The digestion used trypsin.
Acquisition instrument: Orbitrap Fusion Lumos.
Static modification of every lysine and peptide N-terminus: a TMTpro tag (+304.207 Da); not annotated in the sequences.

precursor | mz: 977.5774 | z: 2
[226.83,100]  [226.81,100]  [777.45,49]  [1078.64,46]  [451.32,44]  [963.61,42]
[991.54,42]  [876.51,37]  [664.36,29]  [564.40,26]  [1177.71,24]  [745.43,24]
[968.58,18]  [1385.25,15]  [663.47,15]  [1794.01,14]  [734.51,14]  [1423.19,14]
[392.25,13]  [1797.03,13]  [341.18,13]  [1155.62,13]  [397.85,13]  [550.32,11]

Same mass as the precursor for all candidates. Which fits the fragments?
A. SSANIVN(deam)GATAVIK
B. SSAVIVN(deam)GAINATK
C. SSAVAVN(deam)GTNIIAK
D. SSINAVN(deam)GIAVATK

(A)
Matched fragment ions of the b and y series: 13 for A, 3 for B, 5 for C and 8 for D.

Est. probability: 99%
Annotation: 392.25 b1 | 451.32 y1 | 550.32 b3 | 564.40 y2 | 663.47 y3 | 664.36 b4 | 734.51 y4 | 777.45 b5 | 876.51 b6 | 963.61 y7 | 968.58 p-H2O^2 | 991.54 b7 | 1078.64 y8 | 1177.71 y9